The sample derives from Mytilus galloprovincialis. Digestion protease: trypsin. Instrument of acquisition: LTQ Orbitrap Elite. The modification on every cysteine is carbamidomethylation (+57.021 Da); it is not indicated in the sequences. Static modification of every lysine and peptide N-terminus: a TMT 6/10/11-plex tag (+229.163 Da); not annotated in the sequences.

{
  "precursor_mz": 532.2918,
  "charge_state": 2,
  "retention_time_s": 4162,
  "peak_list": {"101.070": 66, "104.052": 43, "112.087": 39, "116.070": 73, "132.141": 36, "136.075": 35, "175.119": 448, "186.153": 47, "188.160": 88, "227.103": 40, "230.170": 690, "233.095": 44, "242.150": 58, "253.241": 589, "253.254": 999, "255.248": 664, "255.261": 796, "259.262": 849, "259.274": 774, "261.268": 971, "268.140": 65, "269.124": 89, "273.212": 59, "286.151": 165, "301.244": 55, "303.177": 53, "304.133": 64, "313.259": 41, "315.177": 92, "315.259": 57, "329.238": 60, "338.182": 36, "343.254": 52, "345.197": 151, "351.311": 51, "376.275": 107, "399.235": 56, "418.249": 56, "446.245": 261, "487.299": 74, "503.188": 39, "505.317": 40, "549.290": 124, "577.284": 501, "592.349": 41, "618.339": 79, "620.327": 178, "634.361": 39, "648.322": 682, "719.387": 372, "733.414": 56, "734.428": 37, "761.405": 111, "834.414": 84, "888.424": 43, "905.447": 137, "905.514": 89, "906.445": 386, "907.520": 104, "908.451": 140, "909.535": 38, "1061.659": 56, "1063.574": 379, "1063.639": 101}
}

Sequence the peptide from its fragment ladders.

Neutral precursor mass: 1062.569 Da, from m/z 532.2918 at charge 2+.

The y ions, taken from the C-terminus, build up from water plus a proton (19.018):
y1 175.119: +156.101 = R
y2 303.177: +128.058 = Q
y4 487.299: +184.122 = a gap that fits A + L/I (order open)
y5 618.339: +131.040 = M
y6 719.387: +101.048 = T
What remains between the final y ion and the whole peptide (MH+)? 344.19 = D with the terminal +229.16

b-ion ladder, read starting at the N-terminus, from a single proton (1.007):
b1 345.197: +344.190 = D with the terminal +229.16
b2 446.245: +101.048 = T
b3 577.284: +131.039 = M
b4 648.322: +71.038 = A
b5 761.405: +113.083 = L/I
What remains between the final b ion and the whole peptide (MH+, less water)? 284.16 = a gap that fits Q + R (order open)

DTMALQR, calculated mass 1062.569 Da, is the peptide that was matched. Caveat: nothing in these steps tells L from I.

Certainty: almost certain, 99%
Ions assigned:
- y1, 175.119
- y2, 303.177
- y4, 487.299
- y5, 618.339
- y6, 719.387
- b1, 345.197
- b2, 446.245
- b3, 577.284
- b4, 648.322
- b5, 761.405
- y2-17, 286.151
- y3-17, 399.235
- a2, 418.249
- a3, 549.290
- a4, 620.327
- a5, 733.414
- precursor, 1063.574
- internal TMA, 304.133
- Imm-Q, 101.070
- Imm-M, 104.052
- Imm-R-17, 112.087
- whole tag, 230.170